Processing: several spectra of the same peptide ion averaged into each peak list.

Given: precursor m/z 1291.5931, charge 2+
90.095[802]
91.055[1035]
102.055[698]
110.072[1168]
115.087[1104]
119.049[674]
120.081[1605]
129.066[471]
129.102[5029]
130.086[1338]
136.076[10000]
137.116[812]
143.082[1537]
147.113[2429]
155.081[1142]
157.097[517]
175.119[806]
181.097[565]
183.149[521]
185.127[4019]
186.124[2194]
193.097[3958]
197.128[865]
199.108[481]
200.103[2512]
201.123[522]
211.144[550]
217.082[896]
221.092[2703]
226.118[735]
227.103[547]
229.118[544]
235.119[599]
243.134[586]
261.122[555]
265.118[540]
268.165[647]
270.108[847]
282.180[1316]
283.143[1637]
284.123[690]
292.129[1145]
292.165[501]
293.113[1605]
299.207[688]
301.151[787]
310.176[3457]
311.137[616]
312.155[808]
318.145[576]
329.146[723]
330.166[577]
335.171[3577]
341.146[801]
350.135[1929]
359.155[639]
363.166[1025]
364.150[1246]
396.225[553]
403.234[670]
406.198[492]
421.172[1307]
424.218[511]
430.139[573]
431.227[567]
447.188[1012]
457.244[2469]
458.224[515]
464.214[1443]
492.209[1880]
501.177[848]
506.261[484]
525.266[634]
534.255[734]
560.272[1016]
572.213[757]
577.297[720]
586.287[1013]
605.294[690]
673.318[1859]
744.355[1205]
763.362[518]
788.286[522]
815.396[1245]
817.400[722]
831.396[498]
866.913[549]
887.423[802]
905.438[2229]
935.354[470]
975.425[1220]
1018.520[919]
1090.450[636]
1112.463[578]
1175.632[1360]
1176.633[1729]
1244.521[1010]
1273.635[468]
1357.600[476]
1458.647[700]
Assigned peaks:
143.082,b2
200.103,b3
363.166,b4
492.209,b5
605.294,b6
905.438,b9
1018.520,b10
887.423,b9-H2O
115.087,a2
335.171,a4
464.214,a5
577.297,a6
292.129,internal AGY
299.207,internal LGK
301.151,internal GKD
312.155,internal DIT-H2O
330.166,internal DIT
350.135,internal GYE
359.155,internal AASE
364.150,internal SEF
406.198,internal YEL
421.172,internal AGYE
102.055,imm(E)
120.081,imm(F)
136.076,imm(Y)
First choice: AAGYELGKDITLAMDCAASEFYKD
P(correct): 90%
Other contenders: nothing close
Modified residues: none; Molecular formula: C113H172N26O39S2; Calculated mass: 2581.1716 Da; Bond coverage: 7 of 23; Taxon: Escherichia coli

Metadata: The sample is from Escherichia coli. These are HCD spectra.